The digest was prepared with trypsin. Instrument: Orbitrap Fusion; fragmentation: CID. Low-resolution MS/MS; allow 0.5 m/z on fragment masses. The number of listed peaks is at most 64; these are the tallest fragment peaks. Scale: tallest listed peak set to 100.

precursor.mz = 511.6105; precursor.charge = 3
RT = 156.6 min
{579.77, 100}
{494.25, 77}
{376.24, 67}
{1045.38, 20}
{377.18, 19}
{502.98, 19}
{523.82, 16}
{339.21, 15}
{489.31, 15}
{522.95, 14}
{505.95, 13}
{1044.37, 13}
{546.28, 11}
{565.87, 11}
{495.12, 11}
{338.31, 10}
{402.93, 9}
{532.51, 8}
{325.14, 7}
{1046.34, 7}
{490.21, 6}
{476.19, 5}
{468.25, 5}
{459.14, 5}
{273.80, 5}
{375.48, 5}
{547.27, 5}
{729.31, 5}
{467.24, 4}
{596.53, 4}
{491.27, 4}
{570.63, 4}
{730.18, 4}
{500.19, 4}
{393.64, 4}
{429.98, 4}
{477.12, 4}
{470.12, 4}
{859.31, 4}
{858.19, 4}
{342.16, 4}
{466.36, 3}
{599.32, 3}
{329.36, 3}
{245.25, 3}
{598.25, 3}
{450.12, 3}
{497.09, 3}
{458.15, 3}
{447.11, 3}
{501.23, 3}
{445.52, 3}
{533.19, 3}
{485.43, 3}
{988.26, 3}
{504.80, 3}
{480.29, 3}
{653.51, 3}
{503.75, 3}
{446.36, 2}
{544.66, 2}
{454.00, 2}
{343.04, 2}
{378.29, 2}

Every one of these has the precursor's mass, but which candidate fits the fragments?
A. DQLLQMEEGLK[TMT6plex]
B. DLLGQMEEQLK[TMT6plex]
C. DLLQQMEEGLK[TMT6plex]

(C)

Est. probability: 99%
Peaks accounted for:
m/z 579.77: b(10)++
m/z 494.25: b(8)++
m/z 376.24: y(1)
m/z 377.18: y(1) isotope
m/z 489.31: y(2)
m/z 522.95: b(9)++
m/z 505.95: p-H2O+++
m/z 1044.37: b(9)
m/z 546.28: y(3)
m/z 338.31: y(4)++
m/z 402.93: y(5)++
m/z 490.21: y(2) isotope
m/z 468.25: y(6)++
m/z 547.27: y(3) isotope
m/z 729.31: b(6)
m/z 470.12: b(4)
m/z 342.16: b(3)
m/z 598.25: b(5)